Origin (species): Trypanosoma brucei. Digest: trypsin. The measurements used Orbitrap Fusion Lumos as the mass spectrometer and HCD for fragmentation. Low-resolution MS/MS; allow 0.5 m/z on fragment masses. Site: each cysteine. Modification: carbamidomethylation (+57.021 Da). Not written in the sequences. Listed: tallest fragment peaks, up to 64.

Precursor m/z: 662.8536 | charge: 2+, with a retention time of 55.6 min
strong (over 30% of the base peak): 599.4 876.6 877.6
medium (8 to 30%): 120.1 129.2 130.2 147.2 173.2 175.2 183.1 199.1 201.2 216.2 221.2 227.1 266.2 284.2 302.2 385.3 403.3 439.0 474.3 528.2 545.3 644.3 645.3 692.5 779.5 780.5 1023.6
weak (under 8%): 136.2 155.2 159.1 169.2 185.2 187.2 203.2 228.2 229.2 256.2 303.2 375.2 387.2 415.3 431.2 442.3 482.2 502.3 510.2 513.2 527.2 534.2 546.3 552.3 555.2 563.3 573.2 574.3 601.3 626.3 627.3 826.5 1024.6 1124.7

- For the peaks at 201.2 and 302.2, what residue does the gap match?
  The observed gap, 101.0, agrees with the residue mass of threonine (T), 101.0.

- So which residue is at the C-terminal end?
  Arginine, R.

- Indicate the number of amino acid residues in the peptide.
  Its length is 12 residues.

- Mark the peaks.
  175.2 = y1 | 375.2 = y3 | 474.3 = y4 | 545.3 = y5 | 692.5 = y6 | 779.5 = y7 | 876.6 = y8 | 439.0 = y8++ | 1023.6 = y9 | 1124.7 = y10 | 201.2 = b2 | 302.2 = b3 | 546.3 = b5 | 183.1 = b2-H2O | 284.2 = b3-H2O | 431.2 = b4-H2O | 528.2 = b5-H2O | 173.2 = a2 | 120.1 = imm F | 877.6 = y8 iso1 | 1024.6 = y9 iso1

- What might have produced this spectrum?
  EATFPSFAVVTR (prob. 99%)